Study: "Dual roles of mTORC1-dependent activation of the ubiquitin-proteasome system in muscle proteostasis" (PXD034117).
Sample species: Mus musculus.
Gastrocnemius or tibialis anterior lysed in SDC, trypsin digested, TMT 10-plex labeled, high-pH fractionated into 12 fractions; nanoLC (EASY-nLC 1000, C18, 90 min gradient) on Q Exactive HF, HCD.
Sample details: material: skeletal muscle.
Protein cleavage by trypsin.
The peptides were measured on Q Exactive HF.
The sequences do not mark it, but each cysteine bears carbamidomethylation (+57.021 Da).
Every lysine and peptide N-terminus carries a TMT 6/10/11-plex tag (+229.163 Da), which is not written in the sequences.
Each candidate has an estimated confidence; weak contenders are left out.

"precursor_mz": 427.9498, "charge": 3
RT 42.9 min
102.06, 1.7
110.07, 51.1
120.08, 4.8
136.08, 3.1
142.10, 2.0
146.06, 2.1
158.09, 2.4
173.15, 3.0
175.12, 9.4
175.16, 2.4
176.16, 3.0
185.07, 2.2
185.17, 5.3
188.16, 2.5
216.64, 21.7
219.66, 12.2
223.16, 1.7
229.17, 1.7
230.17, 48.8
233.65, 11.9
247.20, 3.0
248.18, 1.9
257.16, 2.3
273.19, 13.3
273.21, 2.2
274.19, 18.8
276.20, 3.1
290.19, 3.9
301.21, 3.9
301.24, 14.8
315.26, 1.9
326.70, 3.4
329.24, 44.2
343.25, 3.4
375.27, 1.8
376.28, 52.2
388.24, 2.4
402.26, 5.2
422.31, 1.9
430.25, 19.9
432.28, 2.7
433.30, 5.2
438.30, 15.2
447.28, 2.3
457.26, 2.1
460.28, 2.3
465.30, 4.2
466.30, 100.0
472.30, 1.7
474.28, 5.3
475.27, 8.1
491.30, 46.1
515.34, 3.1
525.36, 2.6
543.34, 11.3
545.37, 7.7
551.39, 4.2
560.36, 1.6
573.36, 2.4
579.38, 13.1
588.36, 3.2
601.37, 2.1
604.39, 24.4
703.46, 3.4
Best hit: VHIVIDK 99%
Modified residues: only the fixed ones | Elemental formula: C54[13C]8H106N12[15N]2O14 | Mass error: +4.2 ppm | Matched intensity: 65% | Protein: Titin (Ttn, A2ASS6) | Location: 2407-2413
Fragment annotation: {"376.28": "y1", "491.30": "y2", "604.39": "y3", "703.46": "y4", "329.24": "b1", "466.30": "b2", "233.65": "b2^2+", "579.38": "b3", "290.19": "b3^2+", "474.28": "y2-NH3", "301.24": "a1", "438.30": "a2", "551.39": "a3", "110.07": "immonium H", "230.17": "whole tag"}